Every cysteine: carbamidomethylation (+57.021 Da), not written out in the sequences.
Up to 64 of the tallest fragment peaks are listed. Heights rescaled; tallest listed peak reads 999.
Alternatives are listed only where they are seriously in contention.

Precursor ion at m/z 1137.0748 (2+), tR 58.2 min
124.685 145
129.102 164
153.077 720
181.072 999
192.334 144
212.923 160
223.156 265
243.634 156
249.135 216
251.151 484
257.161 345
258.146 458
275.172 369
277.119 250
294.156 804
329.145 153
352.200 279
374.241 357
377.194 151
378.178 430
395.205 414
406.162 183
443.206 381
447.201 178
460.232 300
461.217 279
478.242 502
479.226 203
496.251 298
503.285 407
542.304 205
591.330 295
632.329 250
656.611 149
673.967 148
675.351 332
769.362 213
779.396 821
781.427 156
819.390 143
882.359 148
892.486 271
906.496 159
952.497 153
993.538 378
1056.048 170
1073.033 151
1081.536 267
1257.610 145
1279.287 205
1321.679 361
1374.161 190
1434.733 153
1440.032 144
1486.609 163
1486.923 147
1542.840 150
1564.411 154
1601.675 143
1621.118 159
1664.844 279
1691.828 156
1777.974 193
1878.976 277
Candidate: (carb)-HLTTLTNQEQATIFEEVQK
Match confidence: 0.99
Monoisotopic mass: 2272.1335 Da
Error: +0.7 ppm
Backbone bonds with an ion: 14 of 18
Protein's organism: Homo sapiens
Precursor neutral mass: 2272.135 Da
Stretches of unproven order: T6-Q8, Q10-A11, Q18-K19
Annotation: 275.172 = y2 +QK, 374.241 = y3 +V, 503.285 = y4 +E, 632.329 = y5 +E, 779.396 = y6 +F, 892.486 = y7 +I, 993.538 = y8 +T, 1321.679 = y11 +EQA, 1664.844 = y14 +TNQ, 1878.976 = y16 +TL, 181.072 = b1 +(carb)-H, 294.156 = b2 +L, 395.205 = b3 +T, 496.251 = b4 +T, 952.497 = b8, 1081.536 = b9 +E, 129.102 = y1-H2O, 257.161 = y2-H2O, 258.146 = y2-NH3, 377.194 = b3-H2O, 478.242 = b4-H2O, 591.330 = b5-H2O, 153.077 = a1, 277.119 = int. FE, 329.145 = int. EQA, 406.162 = int. FEE

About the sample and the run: Sample origin: Homo sapiens. The sample: clinical group: histologically normal; time: adult; material: monocytes; extract: basic reversed-phase peptide fractionation; method: basic reversed-phase fractionation, LTQ Orbitrap Elite; fraction: 09. The digest was prepared with trypsin. Fragmentation mode: HCD.